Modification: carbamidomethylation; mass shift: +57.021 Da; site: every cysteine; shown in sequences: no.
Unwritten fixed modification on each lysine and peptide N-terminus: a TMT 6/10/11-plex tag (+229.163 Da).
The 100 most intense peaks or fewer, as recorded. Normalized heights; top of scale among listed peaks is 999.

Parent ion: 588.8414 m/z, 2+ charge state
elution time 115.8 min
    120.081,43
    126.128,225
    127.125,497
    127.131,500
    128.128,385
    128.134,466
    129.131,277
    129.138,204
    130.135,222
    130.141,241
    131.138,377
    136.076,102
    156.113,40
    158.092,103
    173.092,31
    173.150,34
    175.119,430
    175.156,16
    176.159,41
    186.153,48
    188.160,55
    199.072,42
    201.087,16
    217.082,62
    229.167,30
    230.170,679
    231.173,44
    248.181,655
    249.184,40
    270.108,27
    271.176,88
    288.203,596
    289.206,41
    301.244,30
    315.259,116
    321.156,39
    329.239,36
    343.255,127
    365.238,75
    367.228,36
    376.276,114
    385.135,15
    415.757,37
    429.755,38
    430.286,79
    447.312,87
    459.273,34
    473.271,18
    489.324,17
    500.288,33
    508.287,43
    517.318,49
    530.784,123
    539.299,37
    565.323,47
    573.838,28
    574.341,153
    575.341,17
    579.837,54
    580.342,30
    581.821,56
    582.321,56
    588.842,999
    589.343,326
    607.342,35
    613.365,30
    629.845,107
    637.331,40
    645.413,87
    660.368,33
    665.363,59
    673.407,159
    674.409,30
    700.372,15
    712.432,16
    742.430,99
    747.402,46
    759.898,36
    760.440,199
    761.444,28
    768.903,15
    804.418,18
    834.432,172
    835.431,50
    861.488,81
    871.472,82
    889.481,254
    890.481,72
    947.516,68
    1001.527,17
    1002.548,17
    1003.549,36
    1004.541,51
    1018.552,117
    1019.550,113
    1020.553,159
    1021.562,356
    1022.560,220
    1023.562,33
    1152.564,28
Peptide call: LSSGVSEIR
Probability: 99%
Runners-up: none close
Mods: only the fixed ones; Formula: C47[13C]4H90N13[15N]O17; Theoretical neutral mass: 1175.6713 Da; Error: -2.6 ppm; Bonds covered: 8 of 8; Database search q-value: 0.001; Protein match: Heat shock protein beta-1 (HSPB1, P04792); Location: 81-89; Organism: Homo sapiens; Precursor neutral mass: 1175.668 Da
Peaks accounted for: 126.128 [reporter ion] | 127.125 [reporter ion] | 127.131 [reporter ion] | 128.128 [reporter ion] | 128.134 [reporter ion] | 129.131 [reporter ion] | 129.138 [reporter ion] | 130.135 [reporter ion] | 130.141 [reporter ion] | 131.138 [reporter ion] | 158.092 [y1-NH3] | 175.119 [y1] | 230.170 [tag ion] | 231.173 [tag ion iso1] | 271.176 [y2-NH3] | 288.203 [y2] | 289.206 [y2 iso1] | 315.259 [a1] | 343.255 [b1] | 430.286 [b2] | 489.324 [a3] | 517.318 [b3] | 574.341 [b4] | 575.341 [b4 iso1] | 579.837 [prec-H2O^2] | 580.342 [prec-H2O^2 iso1] | 588.842 [prec^2] | 589.343 [prec^2 iso1] | 645.413 [a5] | 660.368 [y6] | 673.407 [b5] | 674.409 [b5 iso1] | 742.430 [b6-H2O] | 747.402 [y7] | 760.440 [b6] | 761.444 [b6 iso1] | 834.432 [y8] | 835.431 [y8 iso1] | 861.488 [a7] | 871.472 [b7-H2O] | 889.481 [b7] | 890.481 [b7 iso1]

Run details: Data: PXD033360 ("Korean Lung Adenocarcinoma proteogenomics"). The sample was taken from Homo sapiens. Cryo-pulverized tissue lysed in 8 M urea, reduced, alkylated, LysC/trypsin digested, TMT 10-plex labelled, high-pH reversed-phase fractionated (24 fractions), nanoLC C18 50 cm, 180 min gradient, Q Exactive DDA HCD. Experimental condition: material: lung tissue; clinical group: never-smoker lung adenocarcinoma without EGFR or ALK alteration; extract: tryptic peptides, high-pH reversed-phase fraction, global proteome; fraction: 17. Proteins were subjected to digestion with trypsin. The instrument was Q Exactive, and the fragmentation method was HCD.